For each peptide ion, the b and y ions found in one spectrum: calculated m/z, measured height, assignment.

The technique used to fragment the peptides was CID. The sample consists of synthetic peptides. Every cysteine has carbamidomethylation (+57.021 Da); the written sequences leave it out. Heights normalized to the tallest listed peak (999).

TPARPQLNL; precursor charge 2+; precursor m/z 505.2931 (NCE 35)
199.108	30	b2+
246.145	91	y2+
262.153	2	b5++
270.145	20	b3+
326.182	10	b6++
359.229	32	y3+
370.724	1	y6++
382.724	48	b7++
406.243	6	y7++
426.246	239	b4+
439.746	999	b8++
454.769	211	y8++
523.299	5	b5+
584.340	150	y5+
651.357	90	b6+
740.441	34	y6+
764.441	235	b7+
811.478	79	y7+
878.484	39	b8+
908.531	10	y8+

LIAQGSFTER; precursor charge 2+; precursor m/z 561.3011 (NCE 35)
175.119	18	y1+
227.175	246	b2+
298.213	92	b3+
304.162	26	y2+
320.158	4	y5++
405.209	104	y3+
412.698	34	y7++
426.271	94	b4+
448.217	412	y8++
483.293	46	b5+
504.759	70	y9++
552.278	578	y4+
570.325	14	b6+
639.310	125	y5+
696.331	465	y6+
717.393	32	b7+
818.441	8	b8+
824.390	259	y7+
895.427	999	y8+
947.483	47	b9+
1008.511	11	y9+

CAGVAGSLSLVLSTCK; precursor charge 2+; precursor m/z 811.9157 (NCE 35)
232.075	16	b2+
289.096	228	b3+
307.143	51	y2+
388.165	233	b4+
408.191	128	y3+
454.250	25	y8++
459.202	234	b5+
495.223	563	y4+
516.224	79	b6+
554.308	11	y10++
603.255	39	b7+
608.307	450	y5+
618.337	22	y12++
696.382	111	y14++
707.376	234	y6+
716.340	129	b8+
803.372	525	b9+
820.460	156	y7+
907.492	519	y8+
916.456	85	b10+
1015.524	235	b11+
1020.576	221	y9+
1107.608	221	y10+
1128.608	268	b12+
1164.629	855	y11+
1215.640	85	b13+
1235.666	999	y12+
1316.688	22	b14+
1334.735	61	y13+
1391.756	140	y14+
1462.793	2	y15+
1476.719	40	b15+

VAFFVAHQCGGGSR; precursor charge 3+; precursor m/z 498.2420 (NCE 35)
171.113	65	b2+
175.119	1	y1+
217.111	1	y5++
262.151	1	y2+
297.127	3	y6++
318.181	30	b3+
319.172	6	y3+
361.156	9	y7++
376.194	9	y4+
386.711	1	b7++
429.685	33	y8++
433.215	22	y5+
450.740	5	b8++
465.250	188	b4+
514.738	93	y10++
530.755	9	b9++
559.266	5	b10++
564.318	30	b5+
587.777	2	b11++
588.272	143	y11++
593.246	30	y6+
616.287	2	b12++
635.355	14	b6+
661.807	999	y12++
697.325	118	y13++
721.305	4	y7+
772.414	4	b7+
858.364	1	y8+
900.473	1	b8+
929.401	1	y9+
1028.469	1	y10+

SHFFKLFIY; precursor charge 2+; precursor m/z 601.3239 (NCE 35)
182.081	32	y1+
225.098	368	b2+
260.121	1	b4++
295.165	102	y2+
324.169	4	b5++
342.210	1	y5++
372.167	251	b3+
380.711	17	b6++
442.234	15	y3+
454.245	95	b7++
489.278	3	y7++
510.787	999	b8++
519.235	138	b4+
555.318	19	y4+
557.808	57	y8++
647.330	49	b5+
683.413	74	y5+
760.414	133	b6+
830.481	265	y6+
907.482	217	b7+
977.549	681	y7+
1020.567	173	b8+

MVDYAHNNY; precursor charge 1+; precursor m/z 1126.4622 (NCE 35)
346.143	51	b3+
410.167	37	y3+
509.206	14	b4+
547.226	722	y4+
580.244	90	b5+
618.263	339	y5+
717.302	902	b6+
781.326	501	y6+
831.345	962	b7+
896.353	387	y7+
945.388	999	b8+
995.422	35	y8+

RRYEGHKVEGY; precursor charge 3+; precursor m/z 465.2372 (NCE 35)
157.108	22	b2++
182.081	477	y1+
239.103	312	y2+
298.158	1	y5++
303.161	174	b4++
313.210	18	b2+
331.672	151	b5++
366.687	24	y6++
368.145	65	y3+
400.202	523	b6++
459.719	745	y8++
464.249	1	b7++
467.214	2	y4+
476.273	34	b3+
513.783	355	b8++
541.251	7	y9++
578.305	999	b9++
595.309	67	y5+
605.315	41	b4+
606.815	413	b10++
619.302	11	y10++
662.337	29	b5+
732.367	29	y6+
789.389	45	y7+
799.396	14	b6+
918.432	5	y8+
927.491	1	b7+
1081.495	1	y9+
1155.602	1	b9+

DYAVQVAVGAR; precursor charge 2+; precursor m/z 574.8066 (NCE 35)
175.119	57	y1+
237.145	1	y5++
246.156	89	y2+
279.098	193	b2+
303.178	485	y3+
350.135	500	b3+
400.243	31	y8++
402.246	372	y4+
435.761	58	y9++
449.203	465	b4+
473.283	460	y5+
517.293	15	y10++
572.352	1	y6+
577.262	1	b5+
676.330	308	b6+
700.410	999	y7+
747.367	317	b7+
799.478	328	y8+
846.436	510	b8+
870.516	303	y9+
903.457	115	b9+
974.494	165	b10+
1033.579	1	y10+

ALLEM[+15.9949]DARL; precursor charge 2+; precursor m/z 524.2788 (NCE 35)
185.128	124	b2+
288.203	110	y2+
298.213	92	b3+
311.155	6	y5++
359.240	120	y3+
375.676	22	y6++
427.255	93	b4+
432.218	999	y7++
458.731	621	b8++
474.267	96	y4+
488.760	77	y8++
574.291	37	b5+
621.302	204	y5+
689.317	75	b6+
750.345	389	y6+
760.355	54	b7+
863.429	286	y7+
916.456	43	b8+
976.513	1	y8+

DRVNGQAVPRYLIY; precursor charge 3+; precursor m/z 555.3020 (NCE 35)
182.081	72	y1+
186.106	1	b3++
243.127	2	b4++
272.135	1	b2+
295.165	27	y2+
335.667	6	b6++
364.211	2	y5++
371.186	30	b7++
371.204	30	b3+
408.249	6	y3+
412.737	57	y6++
420.720	95	b8++
462.271	12	y7++
485.247	5	b4+
497.790	24	y8++
542.268	4	b5+
547.297	11	b10++
561.819	1	y9++
571.313	2	y4+
590.330	3	y10++
628.828	7	b11++
670.327	8	b6+
685.370	147	b12++
727.414	6	y5+
741.364	40	b7+
741.912	999	b13++
824.466	133	y6+
840.432	13	b8+
923.535	3	y7+
937.485	2	b9+
994.572	4	y8+
1179.652	1	y10+

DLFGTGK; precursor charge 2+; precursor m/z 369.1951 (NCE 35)
147.113	1	y1+
204.134	7	y2+
229.118	438	b2+
255.140	10	y5++
305.182	9	y3+
311.682	8	y6++
362.203	182	y4+
376.187	28	b3+
433.208	5	b4+
509.272	999	y5+
534.256	4	b5+
591.277	2	b6+
622.356	1	y6+

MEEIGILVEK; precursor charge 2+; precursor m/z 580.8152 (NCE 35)
261.090	387	b2+
276.155	68	y2+
301.200	2	y5++
329.710	1	y6++
375.224	114	y3+
386.252	5	y7++
390.133	410	b3+
450.774	10	y8++
488.308	302	y4+
503.217	302	b4+
515.295	21	y9++
560.238	67	b5+
601.392	118	y5+
658.413	999	y6+
673.323	130	b6+
771.497	455	y7+
786.407	80	b7+
885.475	85	b8+
900.540	972	y8+
1014.518	47	b9+
1029.583	178	y9+

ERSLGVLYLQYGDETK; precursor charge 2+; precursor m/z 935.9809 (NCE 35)
286.151	40	b2+
373.183	35	b3+
377.203	126	y3+
477.232	9	y8++
486.267	37	b4+
492.230	64	y4+
516.298	16	b9++
543.289	79	b5+
549.251	288	y5+
580.327	13	b10++
615.306	36	y10++
642.357	294	b6+
690.370	23	b12++
693.351	24	y12++
712.315	603	y6+
755.441	448	b7+
793.409	13	y14++
812.404	20	b14++
840.373	204	y7+
862.928	116	b15++
871.460	763	y15++
918.504	999	b8+
953.457	412	y8+
1031.588	656	b9+
1116.521	538	y9+
1159.647	825	b10+
1229.605	423	y10+
1322.710	446	b11+
1328.673	53	y11+
1379.732	156	b12+
1385.695	160	y12+
1494.759	716	b13+
1498.779	58	y13+
1585.811	129	y14+
1623.801	524	b14+
1724.849	156	b15+
1741.912	3	y15+